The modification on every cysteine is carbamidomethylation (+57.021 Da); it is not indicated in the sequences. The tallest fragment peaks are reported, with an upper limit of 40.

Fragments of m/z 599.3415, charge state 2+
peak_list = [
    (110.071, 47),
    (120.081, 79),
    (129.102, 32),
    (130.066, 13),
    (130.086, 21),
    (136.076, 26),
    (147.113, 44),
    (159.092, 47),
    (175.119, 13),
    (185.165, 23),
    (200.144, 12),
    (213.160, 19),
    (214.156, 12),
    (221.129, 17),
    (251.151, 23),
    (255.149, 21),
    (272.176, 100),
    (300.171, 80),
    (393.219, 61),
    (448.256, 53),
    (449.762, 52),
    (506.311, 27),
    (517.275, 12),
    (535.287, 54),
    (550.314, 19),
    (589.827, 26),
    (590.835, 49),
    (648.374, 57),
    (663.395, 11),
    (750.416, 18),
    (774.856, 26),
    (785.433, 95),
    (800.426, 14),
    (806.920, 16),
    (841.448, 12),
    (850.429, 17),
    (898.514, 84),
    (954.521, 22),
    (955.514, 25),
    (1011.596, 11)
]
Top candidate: WLIHLSPGFK - very high, 99%
Modified residues: none
Molecular formula: C60H88N14O12
Mass error: -1.8 ppm
Matched intensity: 74%
Ion assignments: H immonium 110.071, F immonium 120.081, y1-H2O 129.102, y1-NH3 130.086, y1 147.113, W immonium 159.092, internal IH 251.151, a2 272.176, b2 300.171, y7++ 393.219, y4 448.256, y8++ 449.762, y5-H2O 517.275, y5 535.287, b4 550.314, p-NH3++ 590.835, y6 648.374, b5 663.395, y7 785.433, y8 898.514, y9 1011.596

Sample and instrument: In terms of species, the sample is from Mus musculus. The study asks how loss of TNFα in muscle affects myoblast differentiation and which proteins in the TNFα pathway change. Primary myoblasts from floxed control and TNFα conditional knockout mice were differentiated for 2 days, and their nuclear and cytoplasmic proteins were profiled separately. Sample conditions: material: primary myoblasts; genotype: floxed control (Tnf flox); time: 2 days differentiation; extract: cytoplasmic protein fraction. Digestion protease: trypsin. Fragmentation was carried out by HCD, with Orbitrap Exploris 480 as the instrument.